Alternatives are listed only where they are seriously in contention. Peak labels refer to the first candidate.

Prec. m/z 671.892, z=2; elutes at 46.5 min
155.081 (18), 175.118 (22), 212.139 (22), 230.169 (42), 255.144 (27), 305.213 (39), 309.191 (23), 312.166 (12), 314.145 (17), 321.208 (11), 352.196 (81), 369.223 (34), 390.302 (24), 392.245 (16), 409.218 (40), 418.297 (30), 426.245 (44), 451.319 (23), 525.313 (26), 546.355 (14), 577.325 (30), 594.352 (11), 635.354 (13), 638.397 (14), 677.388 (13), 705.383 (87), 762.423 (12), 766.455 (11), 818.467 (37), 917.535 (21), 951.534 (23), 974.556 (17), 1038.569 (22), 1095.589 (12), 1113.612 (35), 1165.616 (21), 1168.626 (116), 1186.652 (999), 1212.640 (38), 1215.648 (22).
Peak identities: 175.118 is y1 +R; 369.223 is y3 +PP; 426.245 is y4 +G; 525.313 is y5 +V; 638.397 is y6 +I; 766.455 is y7 +Q; 951.534 is y9 +GQ; 392.245 is b1 +(tmtpro)-S; 577.325 is b3 +GQ; 705.383 is b4 +Q; 818.467 is b5 +I; 917.535 is b6 +V; 974.556 is b7 +G; 255.144 is y2-NH3; 352.196 is y3-NH3; 409.218 is y4-NH3; 677.388 is a4; 314.145 is int GQQ; 305.213 is whole tag
Rank 1: (tmtpro)-SGQQIVGPPR
Estimated confidence: secure
Calculated mass: 1341.7689 Da
Matched intensity: 28%
Cleavages seen: 7 of 9
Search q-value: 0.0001
Protein match: NSFL1 cofactor p47 (Nsfl1c, Q9CZ44)
Organism: Mus musculus
Order not fixed by the main ion series: G2-Q3

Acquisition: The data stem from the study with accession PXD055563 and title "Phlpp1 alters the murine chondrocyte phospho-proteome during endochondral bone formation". Sample source (organism): Mus musculus. Conditions of this sample: material: chondrocytes; extract: total protein (unenriched); fraction: 12. Digestion of the proteins employed trypsin. Spectrometer: Orbitrap Fusion Lumos.